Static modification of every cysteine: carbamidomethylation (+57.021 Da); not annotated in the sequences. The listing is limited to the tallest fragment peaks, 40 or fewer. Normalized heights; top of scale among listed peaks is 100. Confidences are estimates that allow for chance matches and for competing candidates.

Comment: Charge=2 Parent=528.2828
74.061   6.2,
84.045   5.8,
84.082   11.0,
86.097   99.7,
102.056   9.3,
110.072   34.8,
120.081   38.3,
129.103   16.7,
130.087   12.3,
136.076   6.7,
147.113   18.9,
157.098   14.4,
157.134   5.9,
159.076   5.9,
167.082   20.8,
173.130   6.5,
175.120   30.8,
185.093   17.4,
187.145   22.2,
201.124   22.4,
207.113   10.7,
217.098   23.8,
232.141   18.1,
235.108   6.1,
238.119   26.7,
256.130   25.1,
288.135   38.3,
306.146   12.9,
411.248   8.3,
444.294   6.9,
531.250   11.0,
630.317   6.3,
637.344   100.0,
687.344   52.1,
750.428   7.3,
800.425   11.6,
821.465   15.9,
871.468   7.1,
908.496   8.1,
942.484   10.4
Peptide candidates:
* FSALPEHVR (prob. 0.99)
Calculated monoisotopic mass: 1054.5560 Da
Precursor error: -4.7 ppm
Explained intensity: 56%
Bonds covered: 6 of 8
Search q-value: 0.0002
Protein: Serine-protein kinase RsbW (rsbW2, A0ABY3Z1J7)
Residues: 8-16
Observed mass: 1054.551 Da
Explained peaks:
ion	m/z
y1	175.120
y3	411.248
y5	637.344
y6	750.428
y7	821.465
y8	908.496
b2	235.108
b3	306.146
b2-H2O	217.098
b3-H2O	288.135
a2	207.113
SA internal	159.076
imm. E-H2O	84.045
imm. L/I	86.097
imm. E	102.056
imm. H	110.072
imm. F	120.081

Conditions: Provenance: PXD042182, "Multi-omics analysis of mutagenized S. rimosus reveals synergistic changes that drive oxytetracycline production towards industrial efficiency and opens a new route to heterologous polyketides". Species sampled: Streptomyces rimosus subsp. rimosus. Protease used: trypsin. MS/MS acquired on Q Exactive HF. Note that fragments of known charge are reported as if singly charged.